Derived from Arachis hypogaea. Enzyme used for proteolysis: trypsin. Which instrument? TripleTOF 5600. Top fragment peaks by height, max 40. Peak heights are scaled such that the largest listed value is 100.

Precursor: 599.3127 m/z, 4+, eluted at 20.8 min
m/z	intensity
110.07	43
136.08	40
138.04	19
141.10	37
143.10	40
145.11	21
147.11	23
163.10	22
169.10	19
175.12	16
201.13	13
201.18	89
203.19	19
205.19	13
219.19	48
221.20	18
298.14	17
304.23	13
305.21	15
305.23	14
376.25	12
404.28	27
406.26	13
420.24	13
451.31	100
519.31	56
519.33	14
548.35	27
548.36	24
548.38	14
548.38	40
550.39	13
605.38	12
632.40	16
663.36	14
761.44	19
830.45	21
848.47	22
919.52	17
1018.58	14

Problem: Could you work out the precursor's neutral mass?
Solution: (m/z − 1.00728) × 4 = 2393.222 Da.

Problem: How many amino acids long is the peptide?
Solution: The peptide is 17 residues long.

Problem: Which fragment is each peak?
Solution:
mz,ion
451.31,y1
548.36,y2
404.28,b1
519.31,b2
632.40,b3
761.44,b4
848.47,b5
919.52,b6
1018.58,b7
830.45,b5-18
298.14,internal EPA

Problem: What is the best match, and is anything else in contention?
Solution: [+304.2054]-VDLESAVTEDGEPAEPK[+304.2054]
Confidence: 0.99

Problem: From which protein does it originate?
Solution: K Homology domain-containing protein (Ahy_A05g024797, A0A445D6N7), residues 86 to 102 (not unique: other genes encoding it, 1).

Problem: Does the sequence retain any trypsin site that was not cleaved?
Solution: The peptide contains none.